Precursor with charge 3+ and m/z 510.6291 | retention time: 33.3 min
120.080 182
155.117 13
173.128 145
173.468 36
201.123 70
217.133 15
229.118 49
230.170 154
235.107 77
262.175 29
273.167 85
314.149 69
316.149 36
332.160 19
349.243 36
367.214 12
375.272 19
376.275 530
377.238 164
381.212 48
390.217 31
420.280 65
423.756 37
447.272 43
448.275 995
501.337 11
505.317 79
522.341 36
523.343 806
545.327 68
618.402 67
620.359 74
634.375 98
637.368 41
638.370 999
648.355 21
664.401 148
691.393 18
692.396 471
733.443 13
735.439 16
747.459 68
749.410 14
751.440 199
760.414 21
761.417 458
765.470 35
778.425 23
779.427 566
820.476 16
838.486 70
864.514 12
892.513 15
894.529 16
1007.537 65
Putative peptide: [+229.1629]-FAPFSIDFK[+229.1629] (confidence 0.99)
Formula: C70[13C]8H114N12[15N]2O17
Intensity explained: 85%
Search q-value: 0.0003
Peak labels:
120.08: immonium F
173.13: internal SI-CO
201.12: internal SI
229.12: internal ID
230.17: whole tag
235.11: internal FS
262.18: y2²⁺
314.15: internal PFS-H2O
316.15: internal SID
332.16: internal PFS
349.24: a1
376.28: y1
377.24: b1
420.28: a2
448.28: b2
523.34: y2
545.33: b3
620.36: y3-H2O
638.37: y3
664.40: a4
692.40: b4
733.44: y4-H2O
761.42: b5-H2O
779.43: b5
820.48: y5-H2O
838.49: y5
864.51: a6
892.51: b6
1007.54: b7

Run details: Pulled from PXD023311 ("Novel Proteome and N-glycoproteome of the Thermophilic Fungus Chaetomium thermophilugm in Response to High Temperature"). The sample under study is from Thermochaetoides thermophila. The sample: strain: CGMCC 3.17990; material: mycelium; medium: CCM medium; time: 3 days growth; temperature: 30, 50 and 55 °C mixed in one TMT set; fraction: 4. Proteins were subjected to digestion with trypsin. Peptides were fragmented with HCD and the spectra were recorded on Q Exactive Plus.